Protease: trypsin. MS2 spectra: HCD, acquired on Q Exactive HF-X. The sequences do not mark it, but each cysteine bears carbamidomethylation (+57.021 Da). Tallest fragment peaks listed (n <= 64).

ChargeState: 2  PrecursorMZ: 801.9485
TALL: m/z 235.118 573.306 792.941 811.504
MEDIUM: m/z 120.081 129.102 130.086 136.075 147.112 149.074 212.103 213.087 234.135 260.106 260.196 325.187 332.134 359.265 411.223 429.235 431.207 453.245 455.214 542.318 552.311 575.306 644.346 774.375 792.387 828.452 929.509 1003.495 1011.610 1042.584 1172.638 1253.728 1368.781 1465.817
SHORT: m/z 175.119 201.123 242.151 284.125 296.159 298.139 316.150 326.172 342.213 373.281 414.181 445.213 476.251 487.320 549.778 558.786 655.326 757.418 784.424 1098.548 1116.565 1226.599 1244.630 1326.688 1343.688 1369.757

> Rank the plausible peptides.
HPDLETVPNLQVIK 99%

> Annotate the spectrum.
precursor-18^2 at 792.941, b2 at 235.118, y7 at 811.504, y1 at 147.112, b7-18 at 774.375, b7 at 792.387, int. PNLQ at 453.245, y1-18 at 129.102, y2 at 260.196, b3-18 at 332.134, int. PN at 212.103, int. PD at 213.087, y12 at 1368.781, y1-17 at 130.086, int. PNL at 325.187, b9 at 1003.495, y3 at 359.265, int. PNLQV at 552.311, y9 at 1011.610, y13 at 1465.817, y11 at 1253.728, int. PDLE at 455.214, b10 at 1116.565, b10^2 at 558.786, int. PDL at 326.172, b12-17 at 1326.688, b4-18 at 445.213, int. LQ at 242.151, b12 at 1343.688, b11-18 at 1226.599, b10-18 at 1098.548, int. PDLETV at 655.326, y4 at 487.320, int. TV at 201.123, b10-18^2 at 549.778, b11 at 1244.630

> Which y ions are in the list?
y1, y2, y3, y4, y7, y9, y11, y12 and y13.

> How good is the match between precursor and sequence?
Calculation gives m/z 801.9461, hence an error of +3.0 ppm.

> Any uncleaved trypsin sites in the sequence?
None were missed.

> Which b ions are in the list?
b2, b7, b9, b10, b11 and b12.